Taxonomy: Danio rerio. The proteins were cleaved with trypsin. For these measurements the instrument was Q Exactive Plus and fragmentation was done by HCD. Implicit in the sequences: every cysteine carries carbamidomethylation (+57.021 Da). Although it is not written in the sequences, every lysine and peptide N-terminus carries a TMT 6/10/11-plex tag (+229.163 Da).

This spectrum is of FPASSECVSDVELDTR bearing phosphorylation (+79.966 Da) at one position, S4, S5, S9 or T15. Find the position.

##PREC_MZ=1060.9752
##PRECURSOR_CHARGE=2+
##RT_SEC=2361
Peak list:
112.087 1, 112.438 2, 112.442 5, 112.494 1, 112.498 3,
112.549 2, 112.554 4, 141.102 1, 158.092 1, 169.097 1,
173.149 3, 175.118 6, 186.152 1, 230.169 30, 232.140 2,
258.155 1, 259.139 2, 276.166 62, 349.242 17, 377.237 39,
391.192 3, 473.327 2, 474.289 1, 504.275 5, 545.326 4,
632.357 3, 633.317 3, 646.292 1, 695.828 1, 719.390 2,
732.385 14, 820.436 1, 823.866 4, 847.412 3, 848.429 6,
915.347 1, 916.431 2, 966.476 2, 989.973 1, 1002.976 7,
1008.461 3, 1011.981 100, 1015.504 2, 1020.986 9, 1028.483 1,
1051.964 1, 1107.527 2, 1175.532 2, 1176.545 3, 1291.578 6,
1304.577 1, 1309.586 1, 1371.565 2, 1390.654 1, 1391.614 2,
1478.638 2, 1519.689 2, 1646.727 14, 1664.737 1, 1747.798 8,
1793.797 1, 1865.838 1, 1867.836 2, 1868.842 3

Looking at b5 at 719.390, b6 at 848.429 and b7 at 1008.461, the match is with S9, not with S5. The site that agrees with b4 at 632.357, b6 at 848.429 and b7 at 1008.461 is S9 and not S4. The modification must be on S9, not on T15, to fit y2 at 276.166, y4 at 504.275 and y6 at 732.385. The site is S9: FPASSECVS(ph)DVELDTR.

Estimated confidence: 99%
Assigned peaks: precursor-H3PO4++ at 1011.98; y2 at 276.17; b1 at 377.24; tag ion at 230.17; a1 at 349.24; y6 at 732.39; y15-H3PO4 at 1646.73; b14-H3PO4 at 1747.80; b10-H3PO4 at 1291.58; y1 at 175.12; b6 at 848.43; y4 at 504.28; y15-H3PO4++ at 823.87; b3 at 545.33; y7 at 847.41; b4 at 632.36; y3 at 391.19; b9-H3PO4 at 1176.55; y5 at 633.32; b7 at 1008.46; y10-H3PO4 at 1175.53; y2-NH3 at 259.14; y12-H3PO4 at 1391.61; y13-H3PO4 at 1478.64; b12-H3PO4 at 1519.69; y8-H3PO4 at 916.43; b5 at 719.39; b8 at 1107.53; y9-H3PO4 at 1015.50; y2-H2O at 258.16; internal PA-CO at 141.10; y11-H3PO4 at 1304.58; b2 at 474.29; y1-NH3 at 158.09; precursor-H2O++ at 1051.96; imm(R-NH3) at 112.09; a6 at 820.44; b11-H3PO4 at 1390.65; internal PA at 169.10